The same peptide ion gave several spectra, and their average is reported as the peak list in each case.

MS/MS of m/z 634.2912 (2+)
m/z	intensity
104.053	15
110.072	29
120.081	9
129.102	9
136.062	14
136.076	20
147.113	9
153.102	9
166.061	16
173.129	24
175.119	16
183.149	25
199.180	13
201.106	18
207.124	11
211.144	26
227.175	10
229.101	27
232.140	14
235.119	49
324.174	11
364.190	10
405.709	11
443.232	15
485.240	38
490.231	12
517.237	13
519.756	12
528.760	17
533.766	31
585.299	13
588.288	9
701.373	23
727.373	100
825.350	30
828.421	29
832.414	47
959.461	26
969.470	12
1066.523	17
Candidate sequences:
  LPMTPITDS[Phospho]GR, probability 0.55
  LPMTPIT[Phospho]DSGR, probability 0.40
The fragments leave the site open.
Protein match: 4-hydroxy-tetrahydrodipicolinate synthase (dapA, P0A6L2); Protein positions: 269-279
Peak identities (best match):
104.053	15	M immonium
110.072	29	unassigned
120.081	9	unassigned
129.102	9	unassigned
136.062	14	unassigned
136.076	20	unassigned
147.113	9	unassigned
153.102	9	unassigned
166.061	16	unassigned
173.129	24	unassigned
175.119	16	y1
183.149	25	a2
199.180	13	unassigned
201.106	18	internal PM-CO
207.124	11	unassigned
211.144	26	b2
227.175	10	unassigned
229.101	27	internal PM
232.140	14	y2
235.119	49	unassigned
324.174	11	b3-H2O
364.190	10	y7-H3PO4^2
405.709	11	unassigned
443.232	15	b4
485.240	38	unassigned
490.231	12	unassigned
517.237	13	y5-H3PO4
519.756	12	unassigned
528.760	17	y10-H3PO4^2
533.766	31	unassigned
585.299	13	p-H3PO4^2
588.288	9	unassigned
701.373	23	unassigned
727.373	100	y7-H3PO4
825.350	30	y7
828.421	29	y8-H3PO4
832.414	47	unassigned
959.461	26	y9-H3PO4
969.470	12	unassigned
1066.523	17	unassigned

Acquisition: The origin of the sample is Escherichia coli. Peptide fragmentation: HCD.